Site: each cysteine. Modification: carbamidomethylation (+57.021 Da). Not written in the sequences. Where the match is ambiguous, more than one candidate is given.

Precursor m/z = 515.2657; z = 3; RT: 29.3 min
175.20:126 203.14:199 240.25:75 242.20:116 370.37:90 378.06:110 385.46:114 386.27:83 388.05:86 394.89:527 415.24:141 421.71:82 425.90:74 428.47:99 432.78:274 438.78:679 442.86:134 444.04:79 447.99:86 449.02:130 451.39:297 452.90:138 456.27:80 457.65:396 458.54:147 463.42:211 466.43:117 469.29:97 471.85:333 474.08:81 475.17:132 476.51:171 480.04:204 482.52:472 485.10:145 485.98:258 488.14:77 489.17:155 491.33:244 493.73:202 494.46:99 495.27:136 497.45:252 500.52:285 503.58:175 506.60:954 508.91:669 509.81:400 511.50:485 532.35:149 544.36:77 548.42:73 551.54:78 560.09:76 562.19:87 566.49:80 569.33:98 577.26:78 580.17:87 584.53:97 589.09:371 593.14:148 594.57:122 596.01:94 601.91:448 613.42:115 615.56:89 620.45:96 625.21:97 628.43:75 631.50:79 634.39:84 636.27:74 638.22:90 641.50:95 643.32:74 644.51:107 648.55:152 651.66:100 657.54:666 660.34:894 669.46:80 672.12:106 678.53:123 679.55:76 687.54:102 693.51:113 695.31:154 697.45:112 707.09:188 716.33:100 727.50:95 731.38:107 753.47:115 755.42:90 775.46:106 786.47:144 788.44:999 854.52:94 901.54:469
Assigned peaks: 203.14 is a2; 385.46 is b6^2; 438.78 is y10^3; 442.86 is b7^2; 471.85 is y11^3; 506.60 is b8^2; 508.91 is y8^2; 532.35 is y4; 548.42 is b9-18^2; 589.09 is y9^2; 643.32 is y5-17; 657.54 is y10^2; 660.34 is y5; 707.09 is y11^2; 775.46 is y6
First choice: MVHCKIDQTQRK (prob. 99%)
Calculated monoisotopic mass: 1542.7759 Da | Matched intensity: 29% | Backbone bonds with an ion: 7 of 11 | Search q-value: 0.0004 | Protein match: Eukaryotic translation initiation factor 3 subunit M (EIF3M, A0A6J0TSH9) | Protein positions: 320-331 | Protein's organism: Pogona vitticeps | Residues the ladder does not order: K5-I6, T9-K12

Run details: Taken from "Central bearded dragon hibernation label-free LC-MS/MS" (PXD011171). The sample derives from Pogona vitticeps. Peptides were produced with trypsin as the protease. Tandem mass spectra were obtained on Orbitrap Fusion Lumos. Fragment m/z values are accurate only to about 0.5.